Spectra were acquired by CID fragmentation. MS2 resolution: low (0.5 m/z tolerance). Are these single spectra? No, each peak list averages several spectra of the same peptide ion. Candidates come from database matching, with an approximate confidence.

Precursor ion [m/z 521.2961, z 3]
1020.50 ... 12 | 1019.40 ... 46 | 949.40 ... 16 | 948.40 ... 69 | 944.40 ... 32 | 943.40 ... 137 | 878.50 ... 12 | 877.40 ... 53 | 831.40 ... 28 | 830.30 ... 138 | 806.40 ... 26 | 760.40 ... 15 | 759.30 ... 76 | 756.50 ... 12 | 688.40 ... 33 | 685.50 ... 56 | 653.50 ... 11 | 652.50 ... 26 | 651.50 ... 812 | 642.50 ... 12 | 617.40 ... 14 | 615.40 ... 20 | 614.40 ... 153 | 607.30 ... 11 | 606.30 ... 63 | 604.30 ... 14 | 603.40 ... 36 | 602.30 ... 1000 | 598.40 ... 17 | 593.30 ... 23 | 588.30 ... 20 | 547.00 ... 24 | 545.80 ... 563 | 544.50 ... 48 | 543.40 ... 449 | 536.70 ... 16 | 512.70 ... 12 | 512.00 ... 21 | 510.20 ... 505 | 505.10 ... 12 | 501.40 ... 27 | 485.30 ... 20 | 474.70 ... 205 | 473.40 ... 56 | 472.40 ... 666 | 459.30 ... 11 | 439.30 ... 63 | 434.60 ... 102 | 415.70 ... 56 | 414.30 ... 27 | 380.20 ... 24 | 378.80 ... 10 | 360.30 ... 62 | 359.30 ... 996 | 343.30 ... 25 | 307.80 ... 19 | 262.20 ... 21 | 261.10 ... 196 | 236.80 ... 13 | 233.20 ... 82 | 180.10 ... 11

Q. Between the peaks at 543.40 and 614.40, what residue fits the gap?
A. Observed difference: 71.00. Matching residue: alanine (A). Residue mass: 71.04.

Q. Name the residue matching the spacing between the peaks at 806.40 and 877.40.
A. Difference 71.00, in line with alanine (A) (residue mass 71.04).

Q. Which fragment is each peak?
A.
| m/z | ion |
|---|---|
| 359.30 | y3 |
| 472.40 | y4 |
| 543.40 | y5 |
| 614.40 | y6 |
| 343.30 | y7++ |
| 651.50 | y13++ |
| 261.10 | b2 |
| 606.30 | b5 |
| 806.40 | b7 |
| 877.40 | b8 |
| 439.30 | b8++ |
| 948.40 | b9 |
| 474.70 | b9++ |
| 1019.40 | b10 |
| 510.20 | b10++ |
| 545.80 | b11++ |
| 602.30 | b12++ |
| 588.30 | b5-H2O |
| 501.40 | b10-H2O++ |
| 593.30 | b12-H2O++ |
| 233.20 | a2 |
| 360.30 | y3 13C |
| 473.40 | y4 13C |
| 544.50 | y5 13C |
| 607.30 | b5 13C |
| 615.40 | y6 13C |
| 878.50 | b8 13C |
| 949.40 | b9 13C |
| 1020.50 | b10 13C |

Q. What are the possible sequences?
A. FLPTFSLAAAALPSR, almost certain, 99%

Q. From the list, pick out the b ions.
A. b2, b5, b7, b8, b9, b10, b11 and b12.

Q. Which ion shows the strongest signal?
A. m/z 602.30, ion b12++, the first 12 residues (FLPTFSLAAAAL), charge 2+.